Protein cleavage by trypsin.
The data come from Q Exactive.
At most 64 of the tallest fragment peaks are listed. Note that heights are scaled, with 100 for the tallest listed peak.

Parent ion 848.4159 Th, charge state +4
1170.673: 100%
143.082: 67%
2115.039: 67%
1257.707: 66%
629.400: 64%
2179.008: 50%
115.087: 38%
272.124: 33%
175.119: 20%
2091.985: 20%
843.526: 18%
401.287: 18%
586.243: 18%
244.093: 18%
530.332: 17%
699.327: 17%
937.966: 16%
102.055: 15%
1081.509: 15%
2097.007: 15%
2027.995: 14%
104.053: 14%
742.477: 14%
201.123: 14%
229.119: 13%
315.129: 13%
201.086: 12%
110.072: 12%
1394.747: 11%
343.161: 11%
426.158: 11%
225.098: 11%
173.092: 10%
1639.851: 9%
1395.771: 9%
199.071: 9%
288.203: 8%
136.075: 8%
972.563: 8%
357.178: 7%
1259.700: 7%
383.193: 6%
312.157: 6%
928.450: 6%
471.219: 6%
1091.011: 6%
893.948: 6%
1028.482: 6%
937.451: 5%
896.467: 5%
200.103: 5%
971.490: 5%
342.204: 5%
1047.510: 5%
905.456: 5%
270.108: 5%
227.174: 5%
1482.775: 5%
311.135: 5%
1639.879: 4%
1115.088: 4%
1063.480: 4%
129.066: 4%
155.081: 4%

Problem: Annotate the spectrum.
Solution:
y10+: 1170.673
b2+: 143.082
y20-CH4SO+: 2115.039
y11+: 1257.707
y5+: 629.400
y20+: 2179.008
a2+: 115.087
b3+: 272.124
y1+: 175.119
y19+: 2091.985
y7+: 843.526
y3+: 401.287
b7+: 586.243
int GAD: 244.093
y4+: 530.332
b8+: 699.327
immonium E: 102.055
b12-H2O+: 1081.509
y19-CH4SO+: 2027.995
immonium M: 104.053
y6+: 742.477
int IS: 201.123
int DI: 229.119
int AGAD: 315.129
int AE: 201.086
immonium H: 110.072
y12+: 1394.747
b4+: 343.161
int SH: 225.098
int TA: 173.092
y2+: 288.203
y8+: 972.563
int GADI: 357.178
y17-H2O++: 928.450
b6+: 471.219
y16++: 893.948
b11+: 1028.482
int AGA: 200.103
int DIL: 342.204
int IL: 227.174
y15+: 1639.879
int AG: 129.066
int TA-H2O: 155.081

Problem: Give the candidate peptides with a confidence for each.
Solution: AAEAGADILDTAISSMSM[Oxidation]GTSHSPTETIVEILR
Certainty: probable, 85%
Other candidates: AAEAGADILDTAISSM[Oxidation]SMGTSHSPTETIVEILR - unlikely, 10%

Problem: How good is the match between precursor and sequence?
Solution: The calculated m/z is 848.4155, so the error is +0.4 ppm.